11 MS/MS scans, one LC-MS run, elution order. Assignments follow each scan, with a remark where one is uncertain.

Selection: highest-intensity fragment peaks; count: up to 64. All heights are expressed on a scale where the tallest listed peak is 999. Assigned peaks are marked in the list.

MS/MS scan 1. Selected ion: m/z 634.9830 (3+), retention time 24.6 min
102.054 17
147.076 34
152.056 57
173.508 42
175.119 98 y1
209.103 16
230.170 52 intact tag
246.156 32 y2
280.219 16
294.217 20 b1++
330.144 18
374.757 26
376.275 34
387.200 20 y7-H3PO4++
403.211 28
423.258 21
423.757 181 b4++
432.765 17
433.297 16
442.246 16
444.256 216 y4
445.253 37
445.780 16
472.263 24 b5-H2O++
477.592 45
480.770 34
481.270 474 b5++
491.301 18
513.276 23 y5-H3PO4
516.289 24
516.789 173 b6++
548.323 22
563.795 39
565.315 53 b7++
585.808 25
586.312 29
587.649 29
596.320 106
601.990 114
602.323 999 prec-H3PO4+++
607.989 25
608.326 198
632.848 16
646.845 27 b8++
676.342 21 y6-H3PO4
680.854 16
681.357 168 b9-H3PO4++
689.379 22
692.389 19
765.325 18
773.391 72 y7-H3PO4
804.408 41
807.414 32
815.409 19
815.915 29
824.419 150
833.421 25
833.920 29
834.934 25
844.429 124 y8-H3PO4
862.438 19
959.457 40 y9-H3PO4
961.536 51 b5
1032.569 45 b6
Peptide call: [TMT6plex]-K[TMT6plex]GSDDAPYS[Phospho]PTAR (0.99)
Modifications: a TMT 6/10/11-plex tag on the N-terminus, a TMT 6/10/11-plex tag on K1 and phosphorylation on S9
Chemical formula: C73[13C]8H130N19[15N]2O29P
Monoisotopic mass: 1901.9290 Da
Explained intensity: 65%
Bonds covered: 9 of 12

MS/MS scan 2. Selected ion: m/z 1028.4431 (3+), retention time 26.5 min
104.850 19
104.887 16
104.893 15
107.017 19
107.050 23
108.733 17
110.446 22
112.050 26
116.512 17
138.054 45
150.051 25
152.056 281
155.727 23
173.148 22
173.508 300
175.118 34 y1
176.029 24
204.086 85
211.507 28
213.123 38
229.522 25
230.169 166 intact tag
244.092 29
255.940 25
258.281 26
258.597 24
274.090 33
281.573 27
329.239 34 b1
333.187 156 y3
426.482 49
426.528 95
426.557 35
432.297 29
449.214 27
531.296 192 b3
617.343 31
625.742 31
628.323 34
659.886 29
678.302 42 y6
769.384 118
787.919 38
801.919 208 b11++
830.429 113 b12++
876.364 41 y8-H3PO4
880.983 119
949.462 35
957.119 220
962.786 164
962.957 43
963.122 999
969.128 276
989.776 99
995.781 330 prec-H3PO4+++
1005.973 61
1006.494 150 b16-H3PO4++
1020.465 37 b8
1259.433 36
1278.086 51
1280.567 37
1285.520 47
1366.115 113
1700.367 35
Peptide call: [TMT6plex]-VSDSESEGPQK[TMT6plex]GPAS[Phospho]DS[Phospho]ETEDASR (0.90)
Modifications: a TMT 6/10/11-plex tag on the N-terminus, a TMT 6/10/11-plex tag on K11, phosphorylation on S15 and phosphorylation on S17
Chemical formula: C112[13C]8H195N31[15N]2O57P2
Monoisotopic mass: 3082.3059 Da
Explained intensity: 27%
Bonds covered: 8 of 23

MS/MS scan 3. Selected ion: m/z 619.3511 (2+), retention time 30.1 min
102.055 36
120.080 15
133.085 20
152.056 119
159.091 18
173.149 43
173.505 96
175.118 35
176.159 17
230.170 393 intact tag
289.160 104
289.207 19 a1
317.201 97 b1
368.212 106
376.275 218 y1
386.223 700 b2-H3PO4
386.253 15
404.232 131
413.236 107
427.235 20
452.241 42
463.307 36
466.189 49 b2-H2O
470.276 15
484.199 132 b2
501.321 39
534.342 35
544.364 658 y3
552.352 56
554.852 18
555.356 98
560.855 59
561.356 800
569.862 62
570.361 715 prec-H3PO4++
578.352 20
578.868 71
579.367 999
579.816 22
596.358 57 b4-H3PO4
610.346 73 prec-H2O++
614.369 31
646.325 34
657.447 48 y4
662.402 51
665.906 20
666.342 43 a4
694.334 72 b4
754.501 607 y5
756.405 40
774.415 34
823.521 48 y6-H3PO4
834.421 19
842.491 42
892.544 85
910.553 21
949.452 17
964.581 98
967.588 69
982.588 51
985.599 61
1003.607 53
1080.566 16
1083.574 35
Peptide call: [TMT6plex]-SS[Phospho]PLPAK[TMT6plex] (0.95)
Modifications: a TMT 6/10/11-plex tag on the N-terminus, phosphorylation on S2 and a TMT 6/10/11-plex tag on K7
Chemical formula: C47[13C]8H95N10[15N]2O17P
Monoisotopic mass: 1236.6885 Da
Explained intensity: 49%
Bonds covered: 5 of 6

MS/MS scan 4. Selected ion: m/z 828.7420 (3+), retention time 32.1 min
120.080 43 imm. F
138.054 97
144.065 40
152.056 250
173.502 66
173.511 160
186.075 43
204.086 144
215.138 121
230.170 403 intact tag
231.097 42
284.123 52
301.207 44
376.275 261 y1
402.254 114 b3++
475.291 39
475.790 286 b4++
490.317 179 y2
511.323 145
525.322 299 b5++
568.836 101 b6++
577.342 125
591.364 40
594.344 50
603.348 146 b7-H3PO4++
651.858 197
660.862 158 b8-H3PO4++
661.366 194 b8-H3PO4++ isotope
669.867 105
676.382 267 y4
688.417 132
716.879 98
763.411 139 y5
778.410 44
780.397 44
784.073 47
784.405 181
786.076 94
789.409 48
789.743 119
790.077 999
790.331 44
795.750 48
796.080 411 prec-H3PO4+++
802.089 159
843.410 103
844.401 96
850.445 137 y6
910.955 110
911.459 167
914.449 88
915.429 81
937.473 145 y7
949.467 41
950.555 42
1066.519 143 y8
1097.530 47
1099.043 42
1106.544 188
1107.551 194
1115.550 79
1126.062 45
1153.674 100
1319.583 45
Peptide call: [TMT6plex]-SK[TMT6plex]EFVSS[Phospho]DESSSGENK[TMT6plex] (0.90) or [TMT6plex]-SK[TMT6plex]EFVS[Phospho]SDESSSGENK[TMT6plex] (0.10)
The fragments leave the site open.
Modifications: a TMT 6/10/11-plex tag on the N-terminus, a TMT 6/10/11-plex tag on K2, phosphorylation on S7 and a TMT 6/10/11-plex tag on K16
Chemical formula: C93[13C]12H170N22[15N]3O41P
Monoisotopic mass: 2483.2037 Da
Explained intensity: 39%
Bonds covered: 11 of 15

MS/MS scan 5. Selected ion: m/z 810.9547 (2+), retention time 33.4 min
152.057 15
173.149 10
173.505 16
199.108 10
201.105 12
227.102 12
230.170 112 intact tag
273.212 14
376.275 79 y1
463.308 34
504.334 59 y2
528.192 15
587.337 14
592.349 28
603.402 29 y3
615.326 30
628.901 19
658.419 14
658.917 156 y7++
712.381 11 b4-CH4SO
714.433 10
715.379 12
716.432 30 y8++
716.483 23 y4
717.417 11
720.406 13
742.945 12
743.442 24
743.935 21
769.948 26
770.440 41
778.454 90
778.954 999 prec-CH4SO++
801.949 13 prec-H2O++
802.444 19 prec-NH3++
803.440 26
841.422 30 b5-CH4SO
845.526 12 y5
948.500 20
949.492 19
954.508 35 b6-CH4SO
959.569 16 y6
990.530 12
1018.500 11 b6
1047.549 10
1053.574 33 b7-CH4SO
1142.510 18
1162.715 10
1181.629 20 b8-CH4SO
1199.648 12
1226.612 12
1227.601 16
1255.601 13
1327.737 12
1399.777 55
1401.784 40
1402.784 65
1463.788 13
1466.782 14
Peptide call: [Acetyl]-M[Oxidation]DK[TMT6plex]NELVQK[TMT6plex] (0.99)
Modifications: acetylation on the N-terminus, oxidation on M1, a TMT 6/10/11-plex tag on K3 and a TMT 6/10/11-plex tag on K9
Chemical formula: C64[13C]8H123N15[15N]2O22S
Monoisotopic mass: 1619.8958 Da
Explained intensity: 66%
Bonds covered: 8 of 8

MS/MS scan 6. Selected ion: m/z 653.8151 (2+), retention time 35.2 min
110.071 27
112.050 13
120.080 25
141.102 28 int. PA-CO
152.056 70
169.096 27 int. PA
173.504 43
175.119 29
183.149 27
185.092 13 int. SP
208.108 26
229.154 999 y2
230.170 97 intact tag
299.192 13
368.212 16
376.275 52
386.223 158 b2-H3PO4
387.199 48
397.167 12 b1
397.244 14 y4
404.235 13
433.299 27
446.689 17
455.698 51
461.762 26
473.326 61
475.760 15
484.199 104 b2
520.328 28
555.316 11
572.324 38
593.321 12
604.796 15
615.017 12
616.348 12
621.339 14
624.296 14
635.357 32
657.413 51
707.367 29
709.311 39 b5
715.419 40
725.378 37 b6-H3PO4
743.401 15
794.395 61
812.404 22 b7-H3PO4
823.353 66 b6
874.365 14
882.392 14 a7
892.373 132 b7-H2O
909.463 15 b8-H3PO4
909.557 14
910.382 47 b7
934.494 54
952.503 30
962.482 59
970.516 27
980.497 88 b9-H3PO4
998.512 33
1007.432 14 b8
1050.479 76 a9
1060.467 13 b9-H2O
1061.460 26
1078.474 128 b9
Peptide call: [TMT6plex]-S[Phospho]SPAGNSPAPL (0.85) or [TMT6plex]-SS[Phospho]PAGNSPAPL (0.15)
The fragments leave the site open.
Modifications: a TMT 6/10/11-plex tag on the N-terminus and phosphorylation on S1
Chemical formula: C50[13C]4H89N13[15N]O21P
Monoisotopic mass: 1305.6169 Da
Explained intensity: 63%
Bonds covered: 7 of 10

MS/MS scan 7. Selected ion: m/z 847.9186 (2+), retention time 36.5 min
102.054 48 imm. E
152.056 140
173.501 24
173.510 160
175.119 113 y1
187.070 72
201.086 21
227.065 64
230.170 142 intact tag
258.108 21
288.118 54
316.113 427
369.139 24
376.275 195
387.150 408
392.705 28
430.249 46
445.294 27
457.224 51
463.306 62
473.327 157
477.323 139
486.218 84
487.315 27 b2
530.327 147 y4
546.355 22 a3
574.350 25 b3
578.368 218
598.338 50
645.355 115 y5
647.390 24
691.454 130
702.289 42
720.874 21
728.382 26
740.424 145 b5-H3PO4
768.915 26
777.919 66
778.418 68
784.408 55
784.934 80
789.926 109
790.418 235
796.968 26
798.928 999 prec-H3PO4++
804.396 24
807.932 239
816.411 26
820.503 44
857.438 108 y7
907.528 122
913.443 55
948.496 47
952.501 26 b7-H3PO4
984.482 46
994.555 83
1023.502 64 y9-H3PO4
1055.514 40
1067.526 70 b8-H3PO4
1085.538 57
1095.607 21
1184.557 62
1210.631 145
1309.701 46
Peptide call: [TMT6plex]-TRSPS[Phospho]PDDILER (0.98)
Modifications: a TMT 6/10/11-plex tag on the N-terminus and phosphorylation on S5
Chemical formula: C65[13C]4H117N19[15N]O27P
Monoisotopic mass: 1693.8239 Da
Explained intensity: 32%
Bonds covered: 6 of 11

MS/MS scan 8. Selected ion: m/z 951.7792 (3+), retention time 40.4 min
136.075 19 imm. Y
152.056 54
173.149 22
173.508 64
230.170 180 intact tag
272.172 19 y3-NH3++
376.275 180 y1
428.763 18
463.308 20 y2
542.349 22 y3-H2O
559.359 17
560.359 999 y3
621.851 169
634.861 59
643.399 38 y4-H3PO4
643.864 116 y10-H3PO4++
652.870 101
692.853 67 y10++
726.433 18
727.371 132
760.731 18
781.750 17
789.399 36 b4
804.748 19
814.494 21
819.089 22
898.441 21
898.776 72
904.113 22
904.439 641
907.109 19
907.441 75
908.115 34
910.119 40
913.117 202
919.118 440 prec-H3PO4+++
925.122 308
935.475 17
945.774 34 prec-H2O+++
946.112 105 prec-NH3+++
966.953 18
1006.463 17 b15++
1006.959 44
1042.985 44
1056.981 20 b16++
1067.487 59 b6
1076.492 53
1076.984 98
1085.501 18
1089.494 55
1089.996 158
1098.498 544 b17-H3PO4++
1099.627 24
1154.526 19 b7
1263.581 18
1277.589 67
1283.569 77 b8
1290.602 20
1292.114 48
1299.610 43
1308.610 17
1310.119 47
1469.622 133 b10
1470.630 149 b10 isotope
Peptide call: [Acetyl]-MEEK[TMT6plex]DYSEADGLSERTT[Phospho]PSK[TMT6plex] (0.95)
Modifications: acetylation on the N-terminus, a TMT 6/10/11-plex tag on K4, phosphorylation on T17 and a TMT 6/10/11-plex tag on K20
Chemical formula: C111[13C]8H192N27[15N]2O47PS
Monoisotopic mass: 2852.3193 Da
Explained intensity: 53%
Bonds covered: 10 of 19

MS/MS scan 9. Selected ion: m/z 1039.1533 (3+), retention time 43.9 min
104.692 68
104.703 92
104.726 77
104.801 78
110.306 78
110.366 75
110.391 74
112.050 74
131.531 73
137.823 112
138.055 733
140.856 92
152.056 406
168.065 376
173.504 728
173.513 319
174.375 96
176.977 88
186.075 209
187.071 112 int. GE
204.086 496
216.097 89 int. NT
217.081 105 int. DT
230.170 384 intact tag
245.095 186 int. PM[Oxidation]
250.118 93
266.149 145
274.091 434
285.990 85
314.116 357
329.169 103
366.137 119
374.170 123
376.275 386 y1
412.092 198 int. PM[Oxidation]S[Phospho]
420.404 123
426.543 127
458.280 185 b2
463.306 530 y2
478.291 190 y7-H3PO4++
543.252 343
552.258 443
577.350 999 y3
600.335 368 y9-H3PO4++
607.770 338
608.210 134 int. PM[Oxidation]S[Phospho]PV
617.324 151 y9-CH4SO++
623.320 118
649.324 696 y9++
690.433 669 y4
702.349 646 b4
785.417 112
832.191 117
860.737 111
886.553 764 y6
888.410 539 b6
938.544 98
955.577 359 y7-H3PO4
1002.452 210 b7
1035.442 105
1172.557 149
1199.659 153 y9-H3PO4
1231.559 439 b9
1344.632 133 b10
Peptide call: [TMT6plex]-IDEDGENTQIEDTEPM[Oxidation]S[Phospho]PVLNSK[TMT6plex] (0.99)
Modifications: a TMT 6/10/11-plex tag on the N-terminus, oxidation on M16, phosphorylation on S17 and a TMT 6/10/11-plex tag on K23
Chemical formula: C121[13C]8H210N29[15N]2O53PS
Monoisotopic mass: 3114.4358 Da
Explained intensity: 52%
Bonds covered: 12 of 22

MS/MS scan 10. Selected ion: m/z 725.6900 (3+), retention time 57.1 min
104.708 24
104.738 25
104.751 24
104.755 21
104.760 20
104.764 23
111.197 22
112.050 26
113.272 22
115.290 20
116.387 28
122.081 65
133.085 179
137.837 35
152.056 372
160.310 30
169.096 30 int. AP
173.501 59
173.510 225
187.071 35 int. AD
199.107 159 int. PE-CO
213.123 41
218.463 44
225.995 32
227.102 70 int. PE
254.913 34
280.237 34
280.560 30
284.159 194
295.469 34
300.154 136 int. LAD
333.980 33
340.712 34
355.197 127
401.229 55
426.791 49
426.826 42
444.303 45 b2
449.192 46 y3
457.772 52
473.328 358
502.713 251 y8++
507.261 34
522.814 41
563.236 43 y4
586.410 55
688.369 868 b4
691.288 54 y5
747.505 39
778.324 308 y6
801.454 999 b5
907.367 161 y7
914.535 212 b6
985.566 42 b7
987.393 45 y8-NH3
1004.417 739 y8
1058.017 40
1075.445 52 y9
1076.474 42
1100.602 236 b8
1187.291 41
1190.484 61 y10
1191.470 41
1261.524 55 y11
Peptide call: [TMT6plex]-TLEDILADAPESQNNC[Carbamidomethyl]R (0.99)
Modifications: a TMT 6/10/11-plex tag on the N-terminus and carbamidomethylation on C16
Chemical formula: C86[13C]4H148N25[15N]O34S
Monoisotopic mass: 2174.0477 Da
Explained intensity: 63%
Bonds covered: 12 of 16

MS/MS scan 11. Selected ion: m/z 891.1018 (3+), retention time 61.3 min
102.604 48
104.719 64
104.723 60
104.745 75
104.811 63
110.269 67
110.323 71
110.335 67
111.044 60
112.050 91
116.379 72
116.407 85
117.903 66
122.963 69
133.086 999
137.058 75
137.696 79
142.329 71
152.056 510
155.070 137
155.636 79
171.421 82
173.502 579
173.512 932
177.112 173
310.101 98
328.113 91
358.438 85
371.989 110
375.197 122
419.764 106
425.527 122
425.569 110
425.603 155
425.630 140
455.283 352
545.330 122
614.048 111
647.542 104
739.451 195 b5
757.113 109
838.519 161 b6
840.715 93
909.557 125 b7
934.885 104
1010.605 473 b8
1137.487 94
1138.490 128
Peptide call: [TMT6plex]-LAEPVVATPALVAAAPTS[Phospho]PDHS[Phospho]PA (0.45) or [TMT6plex]-LAEPVVATPALVAAAPT[Phospho]SPDHS[Phospho]PA (0.10) or other (0.45)
The fragments leave the site open.

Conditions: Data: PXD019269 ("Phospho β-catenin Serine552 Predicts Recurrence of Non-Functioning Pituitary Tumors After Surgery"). Source organism: Homo sapiens. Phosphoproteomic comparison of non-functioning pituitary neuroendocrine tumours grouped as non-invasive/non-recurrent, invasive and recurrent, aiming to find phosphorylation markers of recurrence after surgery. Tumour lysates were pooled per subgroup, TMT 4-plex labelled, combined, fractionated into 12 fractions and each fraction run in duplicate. Conditions of this sample: material: pituitary tumour tissue; clinical group: non-functioning pituitary tumour; extract: TiO2 phosphopeptide enrichment; tmt channels: non-invasive/non-recurrent (126), invasive (127, 129), recurrent (130); fraction: bRPLC fraction 3. Proteolysis: trypsin. Spectra were recorded on LTQ Orbitrap using HCD fragmentation.